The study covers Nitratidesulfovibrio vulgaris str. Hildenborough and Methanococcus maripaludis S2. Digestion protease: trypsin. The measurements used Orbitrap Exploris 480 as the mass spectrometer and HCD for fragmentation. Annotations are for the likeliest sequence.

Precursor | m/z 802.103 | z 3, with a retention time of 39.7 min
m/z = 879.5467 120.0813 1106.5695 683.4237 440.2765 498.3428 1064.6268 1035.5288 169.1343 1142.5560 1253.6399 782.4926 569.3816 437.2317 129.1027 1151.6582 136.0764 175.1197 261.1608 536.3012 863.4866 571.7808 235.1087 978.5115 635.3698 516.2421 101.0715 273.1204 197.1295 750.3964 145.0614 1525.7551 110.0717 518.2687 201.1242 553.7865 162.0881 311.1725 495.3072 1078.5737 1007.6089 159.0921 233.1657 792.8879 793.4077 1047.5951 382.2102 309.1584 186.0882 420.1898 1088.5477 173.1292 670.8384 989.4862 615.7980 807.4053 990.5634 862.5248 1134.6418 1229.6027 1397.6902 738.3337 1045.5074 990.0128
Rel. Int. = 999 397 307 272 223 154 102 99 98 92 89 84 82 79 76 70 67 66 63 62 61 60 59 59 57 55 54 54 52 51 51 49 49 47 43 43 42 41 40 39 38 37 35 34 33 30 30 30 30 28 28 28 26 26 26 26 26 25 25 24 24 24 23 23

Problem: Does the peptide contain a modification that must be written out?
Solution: No, none to report.

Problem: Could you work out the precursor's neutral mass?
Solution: 2403.287 Da, the result of (m/z minus 1.00728) times 3.

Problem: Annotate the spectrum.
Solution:
mz,ion
175.1197,y1
498.3428,y4
569.3816,y5
683.4237,y6
782.4926,y7
879.5467,y8
440.2765,y8^2
1007.6089,y9
1064.6268,y10
1151.6582,y11
437.2317,b3
536.3012,b4
635.3698,b5
750.3964,b6
863.4866,b7
978.5115,b8
1035.5288,b9
518.2687,b9^2
1106.5695,b10
553.7865,b10^2
1253.6399,b11
670.8384,b12^2
1397.6902,b13
1525.7551,b14
862.5248,y8-17
1047.5951,y10-17
1134.6418,y11-17
1078.5737,a10
145.0614,internal-SG
169.1343,internal-PV-28
186.0882,internal-GQ
197.1295,internal-PV
235.1087,internal-FS
273.1204,internal-SGQ
311.1725,internal-PVN
382.2102,internal-GQPV
420.1898,internal-FSGQ
101.0715,imm(Q)
110.0717,imm(H)
120.0813,imm(F)
159.0921,imm(W)

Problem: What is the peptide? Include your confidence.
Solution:
  WLHVVDLDGAFSGQPVNAPLIR (99%)

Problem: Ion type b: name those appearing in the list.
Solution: b3, b4, b5, b6, b7, b8, b9, b10, b11, b12, b13 and b14.